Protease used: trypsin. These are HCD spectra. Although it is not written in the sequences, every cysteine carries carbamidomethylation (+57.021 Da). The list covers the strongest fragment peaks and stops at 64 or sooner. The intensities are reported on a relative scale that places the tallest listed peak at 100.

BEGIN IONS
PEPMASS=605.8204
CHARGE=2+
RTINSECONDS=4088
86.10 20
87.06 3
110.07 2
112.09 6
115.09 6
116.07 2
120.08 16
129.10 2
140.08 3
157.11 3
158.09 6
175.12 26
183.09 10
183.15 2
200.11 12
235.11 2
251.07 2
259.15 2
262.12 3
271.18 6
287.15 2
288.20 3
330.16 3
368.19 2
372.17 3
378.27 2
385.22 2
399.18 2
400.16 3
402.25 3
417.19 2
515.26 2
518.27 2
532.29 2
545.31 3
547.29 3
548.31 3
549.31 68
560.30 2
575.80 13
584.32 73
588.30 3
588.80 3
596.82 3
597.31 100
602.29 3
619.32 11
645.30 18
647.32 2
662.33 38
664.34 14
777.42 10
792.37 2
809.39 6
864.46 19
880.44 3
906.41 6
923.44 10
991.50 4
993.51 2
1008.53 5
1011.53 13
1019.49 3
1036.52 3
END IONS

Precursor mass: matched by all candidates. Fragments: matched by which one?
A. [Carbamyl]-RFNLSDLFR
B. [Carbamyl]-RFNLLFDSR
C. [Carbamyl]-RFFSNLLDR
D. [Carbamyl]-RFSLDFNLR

[Carbamyl]-RFSLDFNLR, labeled D. b and y ions that find a matching peak: 5 for A, 5 for B, 5 for C and 14 for D.

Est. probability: 0.99
Annotated peaks: 597.31 p-NH3++, 549.31 y4, 662.33 b5, 175.12 y1, 86.10 L/I immonium, 864.46 y7, 645.30 b5-NH3, 120.08 F immonium, 664.34 y5, 1011.53 y8, 200.11 b1, 777.42 y6, 923.44 b7, 158.09 y1-NH3, 271.18 y2-NH3, 112.09 R-NH3 immonium, 906.41 b7-NH3, 809.39 b6, 1008.53 a8, 87.06 N immonium, 547.29 b4, 1036.52 b8, 596.82 p-H2O++, 288.20 y2, 157.11 y1-H2O, 1019.49 b8-NH3, 330.16 b2-NH3, 402.25 y3, 262.12 FN internal, 417.19 b3-NH3, 647.32 y5-NH3, 235.11 FS internal, 993.51 y8-H2O, 385.22 y3-NH3, 792.37 b6-NH3, 532.29 y4-NH3